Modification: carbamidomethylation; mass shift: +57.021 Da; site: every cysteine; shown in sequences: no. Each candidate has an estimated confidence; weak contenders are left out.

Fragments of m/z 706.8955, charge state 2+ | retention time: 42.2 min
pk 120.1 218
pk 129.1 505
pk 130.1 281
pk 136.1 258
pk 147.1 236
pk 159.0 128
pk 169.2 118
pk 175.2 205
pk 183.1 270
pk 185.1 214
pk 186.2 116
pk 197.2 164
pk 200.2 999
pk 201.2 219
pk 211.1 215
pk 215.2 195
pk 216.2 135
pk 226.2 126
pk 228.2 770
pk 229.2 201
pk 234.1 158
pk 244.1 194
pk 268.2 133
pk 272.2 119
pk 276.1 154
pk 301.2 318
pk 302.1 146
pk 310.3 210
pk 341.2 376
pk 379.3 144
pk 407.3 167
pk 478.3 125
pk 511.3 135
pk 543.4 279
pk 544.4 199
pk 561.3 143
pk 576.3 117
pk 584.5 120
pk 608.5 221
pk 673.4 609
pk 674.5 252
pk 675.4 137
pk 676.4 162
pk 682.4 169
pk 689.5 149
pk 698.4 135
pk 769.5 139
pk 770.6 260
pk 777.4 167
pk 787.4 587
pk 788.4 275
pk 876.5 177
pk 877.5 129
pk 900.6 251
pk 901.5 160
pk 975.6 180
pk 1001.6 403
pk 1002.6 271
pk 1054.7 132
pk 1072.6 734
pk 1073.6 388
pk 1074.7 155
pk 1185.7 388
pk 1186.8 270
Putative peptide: NIIATLNPTAQTR [near certain, 99%]
Modifications: none
Formula: C60H105N19O20
Monoisotopic mass: 1411.7783 Da
From protein: Glutaminyl-peptide cyclotransferase (A0A913YS92)
Protein positions: 107-119
Precursor neutral mass: 1411.776 Da
Order not shown by the fragments: N1-I2, T9-Q11
Marked peaks: y1 +R at 175.2, y2 +T at 276.1, y5 +TAQ at 576.3, y6 +P at 673.4, y7 +N at 787.4, y8 +L at 900.6, y9 +T at 1001.6, y10 +A at 1072.6, y11 +I at 1185.7, b2 +NI at 228.2, b3 +I at 341.2, b2-NH3 at 211.1, b6-H2O at 608.5, a2 at 200.2, y6+i at 674.5, y7+i at 788.4, y8+i at 901.5, y9+i at 1002.6, y10+i at 1073.6, y11+i at 1186.8

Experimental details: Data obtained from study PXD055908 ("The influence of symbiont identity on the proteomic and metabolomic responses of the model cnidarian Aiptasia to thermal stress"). The sample comes from Exaiptasia diaphana. Conditions of this sample: material: host tissue fraction (symbionts removed). Digested with trypsin. Mass spectrometer: Orbitrap Fusion Lumos. Fragmentation method: HCD. Low-resolution MS/MS; allow 0.5 m/z on fragment masses.